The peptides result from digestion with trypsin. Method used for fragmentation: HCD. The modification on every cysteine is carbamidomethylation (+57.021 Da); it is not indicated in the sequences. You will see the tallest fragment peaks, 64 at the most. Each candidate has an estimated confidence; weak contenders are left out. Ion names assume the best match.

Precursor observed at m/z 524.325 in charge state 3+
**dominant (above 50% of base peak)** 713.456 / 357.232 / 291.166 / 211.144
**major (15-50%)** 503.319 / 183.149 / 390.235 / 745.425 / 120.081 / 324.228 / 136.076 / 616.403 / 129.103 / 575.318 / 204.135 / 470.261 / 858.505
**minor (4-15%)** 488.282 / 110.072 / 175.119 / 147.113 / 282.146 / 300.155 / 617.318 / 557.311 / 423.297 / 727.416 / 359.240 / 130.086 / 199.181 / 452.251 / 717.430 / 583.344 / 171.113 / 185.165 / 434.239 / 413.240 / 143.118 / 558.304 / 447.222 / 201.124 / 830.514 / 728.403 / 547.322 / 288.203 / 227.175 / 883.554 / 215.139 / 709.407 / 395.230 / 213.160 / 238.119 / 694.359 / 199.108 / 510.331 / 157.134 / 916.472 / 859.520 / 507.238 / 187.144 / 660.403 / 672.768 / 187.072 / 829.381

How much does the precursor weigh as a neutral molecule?
1569.953 Da, obtained as 3 × (m/z − 1.00728).

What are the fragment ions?
y1	147.11
y2	204.14
y3	291.17
y4	390.24
y5	503.32
y6	616.40
y7	713.46
y7++	357.23
y9	883.55
b5	575.32
b7	745.43
b8	858.51
y1-H2O	129.10
y1-NH3	130.09
b5-H2O	557.31
b7-H2O	727.42
b7-NH3	728.40
a5	547.32
a7	717.43
a8	830.51
internal LG-CO	143.12
internal LG	171.11
internal LP-CO	183.15
internal IV-CO	185.17
internal TL-CO	187.14
internal PT	199.11
internal LI-CO	199.18
internal LP	211.14
internal IV	213.16
internal TL	215.14
internal LI	227.18
internal PTT-H2O	282.15
internal PTT	300.16
internal LPL	324.23
internal PTTL	413.24
internal PLIV	423.30
internal FPTT	447.22
internal PTTLG	470.26
internal PLIVS	510.33
internal PTTLGL	583.34
F immonium	120.08

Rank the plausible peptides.
KFPTTLGLPLIVSGK (99%)